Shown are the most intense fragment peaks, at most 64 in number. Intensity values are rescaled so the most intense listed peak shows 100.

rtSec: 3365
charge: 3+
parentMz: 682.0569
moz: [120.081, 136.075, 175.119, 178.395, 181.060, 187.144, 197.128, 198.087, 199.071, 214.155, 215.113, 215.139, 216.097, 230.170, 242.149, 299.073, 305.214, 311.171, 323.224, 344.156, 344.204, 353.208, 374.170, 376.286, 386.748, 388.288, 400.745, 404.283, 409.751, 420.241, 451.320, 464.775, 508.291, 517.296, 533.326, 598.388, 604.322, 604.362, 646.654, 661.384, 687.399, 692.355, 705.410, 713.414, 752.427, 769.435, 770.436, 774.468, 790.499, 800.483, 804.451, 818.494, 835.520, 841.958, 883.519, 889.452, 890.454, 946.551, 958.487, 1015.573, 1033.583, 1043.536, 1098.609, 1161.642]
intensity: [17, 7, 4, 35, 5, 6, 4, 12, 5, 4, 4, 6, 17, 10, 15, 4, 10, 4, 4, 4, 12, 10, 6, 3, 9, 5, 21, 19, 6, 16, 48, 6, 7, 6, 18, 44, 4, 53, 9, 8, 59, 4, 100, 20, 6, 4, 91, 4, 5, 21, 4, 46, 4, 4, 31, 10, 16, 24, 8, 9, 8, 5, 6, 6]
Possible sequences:
  (tmtpro)-DLATLQSQIGDFK(tmtpro) (99%)
Modified residues: a TMTpro tag on the N-terminus and a TMTpro tag on K13; Precursor mass error: -0.4 ppm; Explained intensity: 72%; Backbone bonds with an ion: 12 of 12; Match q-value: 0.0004; Protein: N-terminal acetyltransferase A complex subunit NAT1 (NAT1, P12945); Organism: Saccharomyces cerevisiae; Precursor neutral mass: 2043.149 Da; Residues the ladder does not order: none
Peak assignments:
- imm(F), 120.08
- int(TL-CO), 187.14
- int(TL-H2O), 197.13
- int(QS-H2O), 198.09
- int(LQ-CO), 214.16
- int(TL), 215.14
- int(QS), 216.10
- int(LQ), 242.15
- cleaved tag, 305.21
- int(QSQ), 344.16
- b1, 420.24
- y1, 451.32
- b2, 533.33
- y2, 598.39
- b3, 604.36
- b4-H2O, 687.40
- b4, 705.41
- y3, 713.41
- y4-H2O, 752.43
- y4, 770.44
- a5, 790.50
- b5-H2O, 800.48
- y12-NH3^2+, 804.45
- b5, 818.49
- y5, 883.52
- b6, 946.55
- b7-H2O, 1015.57
- b7, 1033.58
- y7, 1098.61
- b8, 1161.64

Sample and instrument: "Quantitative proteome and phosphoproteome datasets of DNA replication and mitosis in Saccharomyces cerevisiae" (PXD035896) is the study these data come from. Source species: Saccharomyces cerevisiae. Recorded for this sample: strain: W303; material: cells; genotype: wild type; medium: YEPD (yeast extract, peptone, glucose); method: TMT isobaric labelling. Proteins were digested with trypsin. MS2 fragmentation method: HCD.